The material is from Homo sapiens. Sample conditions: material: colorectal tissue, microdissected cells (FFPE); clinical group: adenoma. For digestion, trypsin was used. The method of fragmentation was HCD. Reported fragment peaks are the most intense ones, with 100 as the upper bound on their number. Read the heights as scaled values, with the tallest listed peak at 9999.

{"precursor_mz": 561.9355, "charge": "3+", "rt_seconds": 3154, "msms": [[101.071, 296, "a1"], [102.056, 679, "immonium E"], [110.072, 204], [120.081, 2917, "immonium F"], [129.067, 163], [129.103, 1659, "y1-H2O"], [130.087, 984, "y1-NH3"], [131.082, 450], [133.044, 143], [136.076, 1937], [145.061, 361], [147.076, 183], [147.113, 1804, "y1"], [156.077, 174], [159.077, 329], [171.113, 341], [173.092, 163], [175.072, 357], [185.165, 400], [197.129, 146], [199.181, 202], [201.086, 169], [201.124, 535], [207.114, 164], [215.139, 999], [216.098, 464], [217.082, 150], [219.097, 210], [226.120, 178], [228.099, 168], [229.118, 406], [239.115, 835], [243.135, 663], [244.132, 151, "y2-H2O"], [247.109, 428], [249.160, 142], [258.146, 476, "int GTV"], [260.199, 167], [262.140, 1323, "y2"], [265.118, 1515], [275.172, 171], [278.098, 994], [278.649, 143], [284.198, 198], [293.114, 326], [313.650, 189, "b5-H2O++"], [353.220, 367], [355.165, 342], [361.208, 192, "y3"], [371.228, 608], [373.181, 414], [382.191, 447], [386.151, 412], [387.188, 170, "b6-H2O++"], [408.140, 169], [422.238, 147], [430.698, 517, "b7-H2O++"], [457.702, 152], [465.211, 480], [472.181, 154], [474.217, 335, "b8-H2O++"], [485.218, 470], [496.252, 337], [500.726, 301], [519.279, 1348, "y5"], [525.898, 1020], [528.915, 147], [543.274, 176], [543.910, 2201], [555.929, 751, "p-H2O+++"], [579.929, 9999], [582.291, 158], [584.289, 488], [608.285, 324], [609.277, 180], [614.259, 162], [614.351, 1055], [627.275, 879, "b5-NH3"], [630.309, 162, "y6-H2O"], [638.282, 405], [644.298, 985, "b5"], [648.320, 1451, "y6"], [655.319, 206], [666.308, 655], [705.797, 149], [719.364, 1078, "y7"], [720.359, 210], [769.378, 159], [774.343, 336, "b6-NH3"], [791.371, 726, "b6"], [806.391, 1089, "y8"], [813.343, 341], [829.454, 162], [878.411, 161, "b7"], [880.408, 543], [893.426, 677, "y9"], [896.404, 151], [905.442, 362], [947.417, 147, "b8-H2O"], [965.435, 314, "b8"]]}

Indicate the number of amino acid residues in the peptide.
Residues: 15.

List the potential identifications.
* QERETFSSAEGTVDK [near certain, 99%]

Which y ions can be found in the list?
y1, y2, y3, y5, y6, y7, y8 and y9.